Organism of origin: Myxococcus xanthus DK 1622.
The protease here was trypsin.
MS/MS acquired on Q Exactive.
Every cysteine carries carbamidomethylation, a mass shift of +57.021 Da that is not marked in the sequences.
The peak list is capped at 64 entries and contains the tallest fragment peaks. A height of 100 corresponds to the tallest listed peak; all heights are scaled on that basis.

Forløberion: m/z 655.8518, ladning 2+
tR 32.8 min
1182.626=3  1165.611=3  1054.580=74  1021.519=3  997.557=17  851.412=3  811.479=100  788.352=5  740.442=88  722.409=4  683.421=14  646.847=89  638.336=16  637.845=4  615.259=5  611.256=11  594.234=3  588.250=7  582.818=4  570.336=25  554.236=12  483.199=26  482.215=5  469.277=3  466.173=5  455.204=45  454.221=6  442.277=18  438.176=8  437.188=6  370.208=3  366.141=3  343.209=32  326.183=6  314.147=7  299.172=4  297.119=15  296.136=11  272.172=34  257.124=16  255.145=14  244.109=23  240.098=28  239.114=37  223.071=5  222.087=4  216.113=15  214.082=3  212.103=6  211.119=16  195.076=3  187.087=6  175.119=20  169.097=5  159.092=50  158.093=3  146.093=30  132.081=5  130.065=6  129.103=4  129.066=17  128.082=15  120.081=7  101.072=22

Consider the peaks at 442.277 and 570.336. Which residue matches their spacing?
Taking the difference yields 128.059, in agreement with glutamine (Q), residue mass 128.059.

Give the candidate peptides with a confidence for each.
QQGWAGLQVAPR [99%]

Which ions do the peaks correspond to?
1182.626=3 [unassigned]  1165.611=3 [y_11-NH3]  1054.580=74 [y_10]  1021.519=3 [b_10-H2O]  997.557=17 [y_9]  851.412=3 [b_8-H2O]  811.479=100 [y_8]  788.352=5 [unassigned]  740.442=88 [y_7]  722.409=4 [unassigned]  683.421=14 [y_6]  646.847=89 [parent-H2O++]  638.336=16 [unassigned]  637.845=4 [unassigned]  615.259=5 [unassigned]  611.256=11 [b_6-NH3]  594.234=3 [unassigned]  588.250=7 [unassigned]  582.818=4 [unassigned]  570.336=25 [y_5]  554.236=12 [b_5-NH3]  483.199=26 [b_4-NH3]  482.215=5 [b_4-H2O]  469.277=3 [unassigned]  466.173=5 [unassigned]  455.204=45 [unassigned]  454.221=6 [unassigned]  442.277=18 [y_4]  438.176=8 [unassigned]  437.188=6 [unassigned]  370.208=3 [int(AGLQ)]  366.141=3 [unassigned]  343.209=32 [y_3]  326.183=6 [y_3-NH3]  314.147=7 [b_3]  299.172=4 [int(GLQ)]  297.119=15 [b_3-NH3]  296.136=11 [b_3-H2O]  272.172=34 [y_2]  257.124=16 [b_2]  255.145=14 [y_2-NH3]  244.109=23 [int(GW)]  240.098=28 [b_2-NH3]  239.114=37 [b_2-H2O]  223.071=5 [unassigned]  222.087=4 [unassigned]  216.113=15 [int(GW-CO)]  214.082=3 [unassigned]  212.103=6 [unassigned]  211.119=16 [unassigned]  195.076=3 [unassigned]  187.087=6 [unassigned]  175.119=20 [y_1]  169.097=5 [int(AP)]  159.092=50 [imm. W]  158.093=3 [y_1-NH3]  146.093=30 [unassigned]  132.081=5 [unassigned]  130.065=6 [unassigned]  129.103=4 [unassigned]  129.066=17 [int(AG)]  128.082=15 [unassigned]  120.081=7 [unassigned]  101.072=22 [a_1]